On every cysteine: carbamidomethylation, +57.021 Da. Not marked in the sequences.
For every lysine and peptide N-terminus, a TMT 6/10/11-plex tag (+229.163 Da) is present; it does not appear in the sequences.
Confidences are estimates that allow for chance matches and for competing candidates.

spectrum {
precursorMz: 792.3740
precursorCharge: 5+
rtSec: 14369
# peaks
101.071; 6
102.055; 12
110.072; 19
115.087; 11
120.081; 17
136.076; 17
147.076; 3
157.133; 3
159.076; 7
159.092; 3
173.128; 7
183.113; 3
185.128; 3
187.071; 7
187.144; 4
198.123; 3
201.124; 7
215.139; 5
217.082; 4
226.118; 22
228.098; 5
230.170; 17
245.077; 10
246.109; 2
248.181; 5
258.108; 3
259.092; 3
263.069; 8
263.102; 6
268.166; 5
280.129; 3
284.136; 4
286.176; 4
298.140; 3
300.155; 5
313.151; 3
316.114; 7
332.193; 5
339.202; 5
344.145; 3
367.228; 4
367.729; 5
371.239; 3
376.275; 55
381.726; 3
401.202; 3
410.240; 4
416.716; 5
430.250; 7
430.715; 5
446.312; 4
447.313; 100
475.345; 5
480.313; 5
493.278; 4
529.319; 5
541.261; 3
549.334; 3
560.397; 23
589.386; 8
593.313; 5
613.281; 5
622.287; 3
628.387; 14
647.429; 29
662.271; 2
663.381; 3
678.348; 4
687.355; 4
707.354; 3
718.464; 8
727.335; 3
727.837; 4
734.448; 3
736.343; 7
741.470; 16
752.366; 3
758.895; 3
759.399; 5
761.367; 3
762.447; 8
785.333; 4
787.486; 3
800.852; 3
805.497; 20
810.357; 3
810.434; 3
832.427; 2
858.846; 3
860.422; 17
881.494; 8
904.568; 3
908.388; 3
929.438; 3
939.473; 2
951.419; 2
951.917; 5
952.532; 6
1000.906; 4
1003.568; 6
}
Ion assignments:
447.313 → y2
376.275 → y1
647.429 → y4
560.397 → y3
226.118 → internal-PQ
805.497 → y6
110.072 → imm. H
860.422 → b5
230.170 → tag ion
102.055 → imm. E
245.077 → internal-DE
718.464 → y5
762.447 → b5-H3PO4
263.069 → internal-DM(ox)
173.128 → internal-SL-CO
187.071 → internal-AD
316.114 → internal-ADE
159.076 → internal-TG
201.124 → internal-SL
101.071 → imm. Q
339.202 → internal-PQL
215.139 → internal-TL
268.166 → internal-LAT-H2O
300.155 → internal-LAD
228.098 → internal-SAS-H2O
480.313 → b2
430.715 → b5++
332.193 → b4-H3PO4++
367.228 → b1
785.333 → b12-H3PO4++
217.082 → internal-DE-CO
286.176 → internal-LAT
410.240 → internal-PQLA
187.144 → internal-TL-CO
157.133 → internal-LA-CO
904.568 → y7
663.381 → b4-H3PO4
183.113 → internal-SL-H2O
549.334 → b3-H3PO4
185.128 → internal-LA
787.486 → y6-H2O
929.438 → b6-H2O
401.202 → internal-TLAD
858.846 → b13-H3PO4++
198.123 → internal-PQ-CO
381.726 → b5-H3PO4++
344.145 → internal-DEV
313.151 → internal-SPQ
908.388 → b14-H3PO4++
832.427 → a5
246.109 → internal-SAS
Peptide call: HLS(ph)NVSS(ph)TGS(ph)IDM(ox)VDSPQLATLADEVSASLAK
Est. probability: 0.20
Next best: HLS(ph)NVS(ph)STGS(ph)IDM(ox)VDSPQLATLADEVSASLAK (prob. 0.20); HLS(ph)NVS(ph)S(ph)TGSIDM(ox)VDSPQLATLADEVSASLAK (prob. 0.15); HLS(ph)NVS(ph)ST(ph)GSIDM(ox)VDSPQLATLADEVSASLAK (prob. 0.10); anything else (prob. 0.35)
The site of the modification is ambiguous.
Measured neutral mass: 3956.834 Da

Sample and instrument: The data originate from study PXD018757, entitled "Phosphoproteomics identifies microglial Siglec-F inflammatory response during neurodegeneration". The analysed material came from Mus musculus. Proteins were digested with trypsin. Acquired with HCD fragmentation.